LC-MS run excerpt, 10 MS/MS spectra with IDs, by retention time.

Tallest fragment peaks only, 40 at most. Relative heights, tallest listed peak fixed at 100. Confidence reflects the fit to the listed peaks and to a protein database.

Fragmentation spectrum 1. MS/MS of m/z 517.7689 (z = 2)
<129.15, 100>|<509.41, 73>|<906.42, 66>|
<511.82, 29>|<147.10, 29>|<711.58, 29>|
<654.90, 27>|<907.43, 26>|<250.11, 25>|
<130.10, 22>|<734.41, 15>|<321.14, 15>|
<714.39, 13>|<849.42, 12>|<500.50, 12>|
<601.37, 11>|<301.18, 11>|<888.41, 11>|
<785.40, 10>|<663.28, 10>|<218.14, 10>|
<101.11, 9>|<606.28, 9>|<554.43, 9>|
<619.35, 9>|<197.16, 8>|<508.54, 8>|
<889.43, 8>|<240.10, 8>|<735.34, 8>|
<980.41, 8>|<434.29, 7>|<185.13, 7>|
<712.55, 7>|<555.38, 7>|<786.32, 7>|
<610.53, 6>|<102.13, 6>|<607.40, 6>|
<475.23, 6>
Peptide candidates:
1. KGDATQLACK - good, 90%
Assignments:
m/z 101.11: a1
m/z 129.15: y1-H2O
m/z 147.10: y1
m/z 250.11: y2
m/z 301.18: b3
m/z 321.14: y3
m/z 434.29: y4
m/z 601.37: b6
m/z 663.28: y6
m/z 714.39: b7
m/z 734.41: y7
m/z 735.34: y7 isotope
m/z 785.40: b8
m/z 786.32: b8 isotope
m/z 849.42: y8
m/z 888.41: b9
m/z 906.42: y9
m/z 907.43: y9 isotope

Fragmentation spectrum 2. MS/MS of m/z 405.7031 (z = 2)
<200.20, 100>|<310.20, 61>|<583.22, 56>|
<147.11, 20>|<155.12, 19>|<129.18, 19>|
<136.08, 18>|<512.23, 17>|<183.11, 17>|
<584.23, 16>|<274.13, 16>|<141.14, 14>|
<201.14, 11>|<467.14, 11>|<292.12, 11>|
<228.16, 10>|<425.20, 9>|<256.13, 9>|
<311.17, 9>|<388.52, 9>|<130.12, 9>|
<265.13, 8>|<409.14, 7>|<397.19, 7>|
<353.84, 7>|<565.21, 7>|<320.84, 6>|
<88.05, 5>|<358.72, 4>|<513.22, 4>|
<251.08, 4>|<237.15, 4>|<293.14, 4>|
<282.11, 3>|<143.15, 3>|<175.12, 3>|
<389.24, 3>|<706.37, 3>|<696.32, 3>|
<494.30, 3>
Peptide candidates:
1. NIASDYK - firm, 99%
Assignments:
m/z 129.18: y1-H2O
m/z 136.08: immonium Y
m/z 147.11: y1
m/z 200.20: a2
m/z 228.16: b2
m/z 282.11: b3-NH3
m/z 292.12: y2-H2O or y5^2+
m/z 310.20: y2
m/z 425.20: y3
m/z 494.30: y4-H2O
m/z 512.23: y4
m/z 513.22: y4 isotope
m/z 565.21: y5-H2O
m/z 583.22: y5
m/z 584.23: y5 isotope
m/z 696.32: y6

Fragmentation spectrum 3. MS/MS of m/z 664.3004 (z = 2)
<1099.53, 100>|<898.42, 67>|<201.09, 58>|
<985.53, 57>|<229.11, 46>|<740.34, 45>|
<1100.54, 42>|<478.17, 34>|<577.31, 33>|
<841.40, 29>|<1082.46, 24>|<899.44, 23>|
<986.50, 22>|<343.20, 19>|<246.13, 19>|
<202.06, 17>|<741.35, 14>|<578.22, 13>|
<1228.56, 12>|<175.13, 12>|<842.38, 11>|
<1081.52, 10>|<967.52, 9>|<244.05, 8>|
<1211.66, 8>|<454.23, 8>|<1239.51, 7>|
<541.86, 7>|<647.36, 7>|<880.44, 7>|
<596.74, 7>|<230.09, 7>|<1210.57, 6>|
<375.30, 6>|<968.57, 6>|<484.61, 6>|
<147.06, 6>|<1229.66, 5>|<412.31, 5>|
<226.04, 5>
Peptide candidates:
1. VENSGTYVCEAR - good, 90%
Assignments:
m/z 175.13: y1
m/z 201.09: a2
m/z 229.11: b2
m/z 246.13: y2
m/z 343.20: b3
m/z 375.30: y3
m/z 478.17: y4
m/z 577.31: y5
m/z 578.22: y5 isotope
m/z 740.34: y6
m/z 741.35: y6 isotope
m/z 841.40: y7
m/z 842.38: y7 isotope
m/z 880.44: y8-H2O
m/z 898.42: y8
m/z 899.44: y8 isotope
m/z 967.52: y9-H2O
m/z 968.57: y9-H2O isotope
m/z 985.53: y9
m/z 986.50: y9 isotope
m/z 1081.52: y10-H2O
m/z 1082.46: b10
m/z 1099.53: y10
m/z 1100.54: y10 isotope
m/z 1210.57: y11-H2O
m/z 1211.66: y11-NH3
m/z 1228.56: y11
m/z 1229.66: y11 isotope

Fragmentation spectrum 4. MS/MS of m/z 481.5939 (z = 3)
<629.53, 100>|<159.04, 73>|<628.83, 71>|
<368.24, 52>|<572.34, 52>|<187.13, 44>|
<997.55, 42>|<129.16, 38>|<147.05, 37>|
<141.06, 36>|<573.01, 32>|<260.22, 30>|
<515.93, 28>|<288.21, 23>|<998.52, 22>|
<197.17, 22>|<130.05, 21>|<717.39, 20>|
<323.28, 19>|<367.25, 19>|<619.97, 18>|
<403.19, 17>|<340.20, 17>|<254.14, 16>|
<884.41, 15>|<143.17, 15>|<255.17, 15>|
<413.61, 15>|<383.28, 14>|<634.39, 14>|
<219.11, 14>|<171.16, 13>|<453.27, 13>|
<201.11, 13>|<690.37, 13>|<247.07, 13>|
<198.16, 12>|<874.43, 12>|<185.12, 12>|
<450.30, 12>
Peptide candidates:
1. GELLRPSPTCEIK - good, 90%
Assignments:
m/z 129.16: y1-H2O
m/z 147.05: y1
m/z 159.04: a2
m/z 187.13: b2
m/z 260.22: y2
m/z 368.24: b7-H2O^2+
m/z 515.93: y9^2+
m/z 572.34: y10^2+
m/z 619.97: y11-H2O^2+
m/z 628.83: y11^2+
m/z 690.37: y6
m/z 874.43: y8

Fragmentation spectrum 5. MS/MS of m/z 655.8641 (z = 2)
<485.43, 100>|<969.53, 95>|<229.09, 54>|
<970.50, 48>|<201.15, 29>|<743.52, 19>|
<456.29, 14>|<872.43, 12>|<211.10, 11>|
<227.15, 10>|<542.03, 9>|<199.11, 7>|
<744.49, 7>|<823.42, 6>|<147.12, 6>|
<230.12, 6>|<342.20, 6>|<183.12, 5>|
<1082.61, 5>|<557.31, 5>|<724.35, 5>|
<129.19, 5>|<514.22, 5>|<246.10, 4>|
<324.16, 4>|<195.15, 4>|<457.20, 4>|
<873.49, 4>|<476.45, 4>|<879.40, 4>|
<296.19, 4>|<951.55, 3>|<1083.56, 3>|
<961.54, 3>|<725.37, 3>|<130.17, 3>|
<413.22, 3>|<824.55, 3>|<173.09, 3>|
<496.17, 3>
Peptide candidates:
1. EVIPEGETPIVK - firm, 99%
Assignments:
m/z 147.12: y1
m/z 201.15: a2
m/z 211.10: b2-H2O
m/z 229.09: b2
m/z 246.10: y2
m/z 324.16: b3-H2O
m/z 456.29: y4
m/z 457.20: y4 isotope
m/z 485.43: y9^2+
m/z 542.03: y10^2+
m/z 557.31: y5
m/z 743.52: y7
m/z 744.49: y7 isotope
m/z 872.43: y8
m/z 873.49: y8 isotope
m/z 951.55: y9-H2O
m/z 969.53: y9
m/z 970.50: y9 isotope
m/z 1082.61: y10
m/z 1083.56: y10 isotope

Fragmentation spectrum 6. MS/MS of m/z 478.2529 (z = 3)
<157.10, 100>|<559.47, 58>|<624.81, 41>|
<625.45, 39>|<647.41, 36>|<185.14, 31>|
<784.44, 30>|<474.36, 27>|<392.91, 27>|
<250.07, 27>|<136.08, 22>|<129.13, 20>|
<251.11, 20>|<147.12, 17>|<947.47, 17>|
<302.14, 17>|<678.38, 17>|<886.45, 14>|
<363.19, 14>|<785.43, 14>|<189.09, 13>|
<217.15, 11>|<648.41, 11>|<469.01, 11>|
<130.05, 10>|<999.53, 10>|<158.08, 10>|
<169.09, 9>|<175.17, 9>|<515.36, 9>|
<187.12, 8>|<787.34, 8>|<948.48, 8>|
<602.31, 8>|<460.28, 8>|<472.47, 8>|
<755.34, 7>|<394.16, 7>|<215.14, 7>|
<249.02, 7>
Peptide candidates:
1. ALMGLYHGQVLCK - good, 90%
Assignments:
m/z 129.13: y1-H2O
m/z 136.08: immonium Y
m/z 147.12: y1
m/z 157.10: a2
m/z 185.14: b2
m/z 187.12: b4^2+
m/z 250.07: y2
m/z 363.19: y3
m/z 392.91: y7^2+
m/z 394.16: b7^2+
m/z 472.47: precursor-H2O^3+
m/z 474.36: y8^2+
m/z 559.47: y10^2+
m/z 624.81: y11^2+
m/z 647.41: y6
m/z 648.41: y6 isotope
m/z 784.44: y7
m/z 785.43: y7 isotope
m/z 947.47: y8
m/z 948.48: y8 isotope

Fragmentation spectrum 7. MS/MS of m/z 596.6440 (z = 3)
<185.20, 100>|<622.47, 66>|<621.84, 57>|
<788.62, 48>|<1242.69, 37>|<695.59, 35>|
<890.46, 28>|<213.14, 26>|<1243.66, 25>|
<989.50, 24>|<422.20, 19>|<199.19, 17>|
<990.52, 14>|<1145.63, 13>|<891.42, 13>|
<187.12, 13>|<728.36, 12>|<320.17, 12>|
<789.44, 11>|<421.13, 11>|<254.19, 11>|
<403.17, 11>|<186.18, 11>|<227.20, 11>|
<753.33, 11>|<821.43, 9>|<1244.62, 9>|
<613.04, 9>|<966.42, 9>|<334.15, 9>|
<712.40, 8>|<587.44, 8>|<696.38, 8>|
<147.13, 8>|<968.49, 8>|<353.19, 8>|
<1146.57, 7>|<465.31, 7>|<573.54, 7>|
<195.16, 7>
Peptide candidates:
1. VIGEFPGVVHCLDFQK - good, 90%
Assignments:
m/z 147.13: y1
m/z 185.20: a2
m/z 195.16: b2-H2O
m/z 213.14: b2
m/z 422.20: y3
m/z 573.54: y10^2+
m/z 613.04: y11-H2O^2+
m/z 621.84: y11^2+
m/z 695.59: y12^2+
m/z 753.33: y6
m/z 788.62: y14^2+
m/z 821.43: b15^2+
m/z 890.46: y7
m/z 891.42: y7 isotope
m/z 989.50: y8
m/z 990.52: y8 isotope
m/z 1145.63: y10
m/z 1146.57: y10 isotope
m/z 1242.69: y11
m/z 1243.66: y11 isotope

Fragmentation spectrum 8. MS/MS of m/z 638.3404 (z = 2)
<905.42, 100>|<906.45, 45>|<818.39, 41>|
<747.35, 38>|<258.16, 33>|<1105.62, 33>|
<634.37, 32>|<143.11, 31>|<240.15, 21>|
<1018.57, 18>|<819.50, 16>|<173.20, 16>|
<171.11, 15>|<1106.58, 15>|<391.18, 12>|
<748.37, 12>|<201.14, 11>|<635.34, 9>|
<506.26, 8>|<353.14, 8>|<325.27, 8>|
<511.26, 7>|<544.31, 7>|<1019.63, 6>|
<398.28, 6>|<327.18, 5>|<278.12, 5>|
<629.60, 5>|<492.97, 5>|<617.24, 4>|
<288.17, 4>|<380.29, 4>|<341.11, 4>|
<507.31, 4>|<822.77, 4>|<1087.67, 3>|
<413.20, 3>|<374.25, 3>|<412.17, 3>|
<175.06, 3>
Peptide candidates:
1. GLSLSALQDLCR - good, 90%
Assignments:
m/z 143.11: a2
m/z 171.11: b2
m/z 175.06: y1
m/z 240.15: b3-H2O
m/z 258.16: b3
m/z 278.12: y2
m/z 353.14: b4-H2O
m/z 391.18: y3
m/z 506.26: y4
m/z 511.26: b6-H2O
m/z 544.31: y10-H2O^2+
m/z 617.24: y5-NH3
m/z 634.37: y5
m/z 635.34: y5 isotope
m/z 747.35: y6
m/z 748.37: y6 isotope
m/z 818.39: y7
m/z 819.50: y7 isotope
m/z 905.42: y8
m/z 906.45: y8 isotope
m/z 1018.57: y9
m/z 1019.63: y9 isotope
m/z 1087.67: y10-H2O
m/z 1105.62: y10
m/z 1106.58: y10 isotope

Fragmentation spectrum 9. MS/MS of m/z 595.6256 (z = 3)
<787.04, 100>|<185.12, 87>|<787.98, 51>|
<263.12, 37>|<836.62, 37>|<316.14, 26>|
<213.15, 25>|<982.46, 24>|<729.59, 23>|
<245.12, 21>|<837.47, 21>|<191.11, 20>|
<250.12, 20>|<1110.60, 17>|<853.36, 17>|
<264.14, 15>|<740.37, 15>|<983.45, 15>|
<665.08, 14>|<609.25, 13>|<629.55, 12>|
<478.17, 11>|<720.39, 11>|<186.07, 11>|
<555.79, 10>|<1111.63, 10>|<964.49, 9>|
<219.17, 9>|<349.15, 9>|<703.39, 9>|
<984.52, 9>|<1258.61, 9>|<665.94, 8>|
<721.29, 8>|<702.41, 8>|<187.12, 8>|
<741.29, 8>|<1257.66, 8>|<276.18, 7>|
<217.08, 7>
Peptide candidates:
1. LVDEAFKELMMEVCK - good, 90%
Assignments:
m/z 185.12: a2
m/z 213.15: b2
m/z 250.12: y2
m/z 349.15: y3
m/z 478.17: y4
m/z 555.79: y9^2+
m/z 609.25: y5
m/z 629.55: y10^2+
m/z 665.08: y11^2+
m/z 720.39: y12-H2O^2+
m/z 729.59: y12^2+
m/z 740.37: y6
m/z 741.29: y6 isotope
m/z 787.04: y13^2+
m/z 836.62: y14^2+
m/z 853.36: y7
m/z 982.46: y8
m/z 983.45: y8 isotope
m/z 1110.60: y9
m/z 1111.63: y9 isotope
m/z 1257.66: y10

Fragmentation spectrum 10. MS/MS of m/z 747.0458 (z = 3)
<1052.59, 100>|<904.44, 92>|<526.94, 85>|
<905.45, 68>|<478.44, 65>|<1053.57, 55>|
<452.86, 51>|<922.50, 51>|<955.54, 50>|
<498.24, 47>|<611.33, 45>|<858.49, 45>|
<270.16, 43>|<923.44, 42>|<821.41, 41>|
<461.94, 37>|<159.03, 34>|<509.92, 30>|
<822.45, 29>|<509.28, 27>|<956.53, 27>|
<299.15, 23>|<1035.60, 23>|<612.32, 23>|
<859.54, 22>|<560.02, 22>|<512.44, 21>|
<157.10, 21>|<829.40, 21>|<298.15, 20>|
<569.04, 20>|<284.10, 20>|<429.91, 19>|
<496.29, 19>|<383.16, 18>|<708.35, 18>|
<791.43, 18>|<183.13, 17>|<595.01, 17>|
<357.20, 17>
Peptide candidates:
1. ALNLTCNVWGDPPPEVSWLK - good, 90%
Assignments:
m/z 157.10: a2
m/z 159.03: immonium W
m/z 299.15: b3
m/z 429.91: y7^2+
m/z 478.44: y8^2+
m/z 496.29: b5-NH3
m/z 526.94: y9^2+
m/z 829.40: b8
m/z 858.49: y7
m/z 859.54: y7 isotope
m/z 955.54: y8
m/z 956.53: y8 isotope
m/z 1035.60: y9-NH3
m/z 1052.59: y9
m/z 1053.57: y9 isotope

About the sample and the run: Sample: Homo sapiens. The sample: material: skeletal muscle biopsy; clinical group: healthy (no neuromuscular disorder); extract: whole tissue protein lysate, tryptic digest. Proteolysis was carried out with trypsin. Fragmentation: HCD; instrument: Orbitrap Fusion Lumos. Fragments were measured at unit resolution, so match them within 0.5 m/z.